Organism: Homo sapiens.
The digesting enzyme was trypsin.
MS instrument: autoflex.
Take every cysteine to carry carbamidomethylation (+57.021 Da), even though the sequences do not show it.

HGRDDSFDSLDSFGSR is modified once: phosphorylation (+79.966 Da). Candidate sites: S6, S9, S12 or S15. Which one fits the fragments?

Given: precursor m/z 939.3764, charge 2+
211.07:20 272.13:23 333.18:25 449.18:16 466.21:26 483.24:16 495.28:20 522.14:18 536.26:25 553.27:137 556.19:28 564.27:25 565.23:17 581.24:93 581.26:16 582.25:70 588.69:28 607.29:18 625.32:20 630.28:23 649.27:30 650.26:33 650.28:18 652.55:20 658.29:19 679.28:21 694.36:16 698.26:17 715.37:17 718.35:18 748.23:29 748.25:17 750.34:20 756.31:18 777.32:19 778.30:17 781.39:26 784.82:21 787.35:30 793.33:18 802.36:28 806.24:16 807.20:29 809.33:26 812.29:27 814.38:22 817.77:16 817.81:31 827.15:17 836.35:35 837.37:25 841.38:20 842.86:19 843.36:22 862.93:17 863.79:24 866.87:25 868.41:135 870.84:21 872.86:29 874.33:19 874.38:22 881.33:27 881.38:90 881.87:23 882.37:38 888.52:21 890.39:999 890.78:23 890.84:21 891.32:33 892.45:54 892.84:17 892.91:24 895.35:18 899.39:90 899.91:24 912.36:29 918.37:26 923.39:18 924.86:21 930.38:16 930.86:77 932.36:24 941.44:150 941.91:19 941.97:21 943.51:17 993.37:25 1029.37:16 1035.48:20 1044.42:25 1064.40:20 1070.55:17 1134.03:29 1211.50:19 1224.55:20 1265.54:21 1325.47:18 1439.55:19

b6 at 748.25 and y8 at 868.41: consistent with S6, not with S9. It is S6, and not S12, that fits y5 at 553.27, y7 at 781.39 and y8 at 868.41. S6, not S15, is consistent with y5 at 553.27, y7 at 781.39 and y8 at 868.41. S6 bears the modification, and the peptide is HGRDDS(+79.97)FDSLDSFGSR.

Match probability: 0.99
Identified fragments: y5 at 553.27 | y7 at 781.39 | y8 at 868.41 | y11^2 at 649.27 | y15^2 at 870.84 | b4 at 466.21 | b5 at 581.24 | b6 at 748.25 | b11 at 1325.47 | y5-17 at 536.26 | y6-18 at 650.28 | y12-17^2 at 698.26 | y14-98^2 at 793.33 | b3-18 at 333.18 | b4-17 at 449.18 | b6-98 at 650.26 | b8-98 at 912.36 | precursor-98^2 at 890.39 | precursor-18^2 at 930.38 | precursor-17^2 at 930.86